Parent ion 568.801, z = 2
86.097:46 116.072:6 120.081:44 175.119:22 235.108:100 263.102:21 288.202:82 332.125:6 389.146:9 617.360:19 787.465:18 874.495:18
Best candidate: DFSGIITDIR
Match confidence: 99%
Intensity explained: 98%
Bond coverage: 5 of 9
Interpreted peaks: a2 = 235.108; y2 = 288.202; imm(L/I) = 86.097; imm(F) = 120.081; y1 = 175.119; b2 = 263.102; y5 = 617.360; y7 = 787.465; y8 = 874.495; b4-H2O = 389.146; b3-H2O = 332.125

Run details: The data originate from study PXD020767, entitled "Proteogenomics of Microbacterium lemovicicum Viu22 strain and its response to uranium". Sample: Microbacterium sp. LEw-1055. Sample conditions: strain: Viu22. Proteolysis was carried out with trypsin. Instrument for these spectra: Q Exactive HF.